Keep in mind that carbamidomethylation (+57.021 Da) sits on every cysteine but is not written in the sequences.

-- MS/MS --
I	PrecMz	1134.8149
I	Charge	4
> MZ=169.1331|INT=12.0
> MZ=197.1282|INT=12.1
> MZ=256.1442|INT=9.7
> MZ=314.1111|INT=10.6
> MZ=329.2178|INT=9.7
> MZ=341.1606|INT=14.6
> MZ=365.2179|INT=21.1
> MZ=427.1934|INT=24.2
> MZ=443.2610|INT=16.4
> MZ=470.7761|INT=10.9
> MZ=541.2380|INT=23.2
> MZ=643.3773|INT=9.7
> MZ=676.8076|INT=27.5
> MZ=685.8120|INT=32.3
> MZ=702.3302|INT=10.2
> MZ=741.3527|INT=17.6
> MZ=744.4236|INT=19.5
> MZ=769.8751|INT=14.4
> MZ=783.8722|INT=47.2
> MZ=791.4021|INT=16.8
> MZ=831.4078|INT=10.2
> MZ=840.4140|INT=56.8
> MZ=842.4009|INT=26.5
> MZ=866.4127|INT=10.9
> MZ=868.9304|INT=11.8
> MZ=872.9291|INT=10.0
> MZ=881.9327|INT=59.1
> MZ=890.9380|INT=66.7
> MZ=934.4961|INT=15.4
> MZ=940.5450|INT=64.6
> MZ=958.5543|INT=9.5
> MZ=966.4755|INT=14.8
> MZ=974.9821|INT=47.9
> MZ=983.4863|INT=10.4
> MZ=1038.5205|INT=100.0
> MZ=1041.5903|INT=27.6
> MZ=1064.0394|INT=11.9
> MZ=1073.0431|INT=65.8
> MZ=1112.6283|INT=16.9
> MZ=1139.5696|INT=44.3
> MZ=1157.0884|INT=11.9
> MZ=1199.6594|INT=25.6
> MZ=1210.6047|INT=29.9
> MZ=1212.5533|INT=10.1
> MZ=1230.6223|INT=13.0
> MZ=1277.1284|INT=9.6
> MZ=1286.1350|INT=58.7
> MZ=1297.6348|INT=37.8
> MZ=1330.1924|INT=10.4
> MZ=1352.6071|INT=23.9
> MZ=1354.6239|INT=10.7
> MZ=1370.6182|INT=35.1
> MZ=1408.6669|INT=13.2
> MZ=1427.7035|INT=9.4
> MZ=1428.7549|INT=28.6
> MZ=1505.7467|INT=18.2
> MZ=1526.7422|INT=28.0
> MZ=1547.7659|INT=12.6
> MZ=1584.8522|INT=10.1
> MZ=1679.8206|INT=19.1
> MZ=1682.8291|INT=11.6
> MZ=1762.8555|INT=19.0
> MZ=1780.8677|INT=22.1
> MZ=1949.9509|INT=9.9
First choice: AQLHHDSHTNAGTPVLTPAPVPAGSNPWGVTQSATPVTSINLS[Phospho]K (99%)
Mods: phosphorylation on S43
Formula: C195H308N57O66P
Monoisotopic mass: 4535.2235 Da
Bond coverage: 21 of 43
Residues the ladder does not order: A1-D6, S7-A11, G12-T13, P14-V15, P18-A19, P20-V21, P22-A23, G24-N26, P27-W28, G29-V30, T31-Q32, P36-V37, S39-I40, S43-K44
What each peak is: {"314.1111": "y2+", "427.1934": "y3+", "541.2380": "y4+", "741.3527": "y6+", "842.4009": "y7+", "1038.5205": "y9+", "1139.5696": "y10+", "1210.6047": "y11+", "1297.6348": "y12+", "1526.7422": "y14+", "1682.8291": "y16+", "983.4863": "y18++", "702.3302": "b6+", "1212.5533": "b11+", "1370.6182": "b13+", "685.8120": "b13++", "783.8722": "b15++", "1679.8206": "b16+", "840.4140": "b16++", "1780.8677": "b17+", "890.9380": "b17++", "974.9821": "b19++", "1073.0431": "b21++", "1157.0884": "b23++", "1286.1350": "b26++", "1427.7035": "b28++", "1505.7467": "b30++", "329.2178": "y3-H3PO4+", "443.2610": "y4-H3PO4+", "643.3773": "y6-H3PO4+", "744.4236": "y7-H3PO4+", "940.5450": "y9-H3PO4+", "470.7761": "y9-H3PO4++", "1041.5903": "y10-H3PO4+", "1112.6283": "y11-H3PO4+", "1199.6594": "y12-H3PO4+", "1428.7549": "y14-H3PO4+", "1584.8522": "y16-H3PO4+", "934.4961": "y18-H3PO4++", "1352.6071": "b13-H2O+", "676.8076": "b13-H2O++", "831.4078": "b16-H2O++", "1762.8555": "b17-H2O+", "881.9327": "b17-H2O++", "966.4755": "b19-NH3++", "1064.0394": "b21-H2O++", "1277.1284": "b26-H2O++", "1547.7659": "b31-NH3++", "169.1331": "internal PV-CO", "197.1282": "internal PV", "341.1606": "internal PWG", "365.2179": "internal PAPV"}

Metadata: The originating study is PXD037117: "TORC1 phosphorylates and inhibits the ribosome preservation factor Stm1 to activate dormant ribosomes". Species listed for the study: Saccharomyces cerevisiae and Homo sapiens. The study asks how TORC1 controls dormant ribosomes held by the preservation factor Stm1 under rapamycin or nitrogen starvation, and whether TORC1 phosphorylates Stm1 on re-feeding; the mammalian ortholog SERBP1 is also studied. Conditions of this sample: extract: phosphopeptides (Fe(III)-IMAC enrichment). Measurements were performed with Orbitrap Fusion Lumos as the instrument.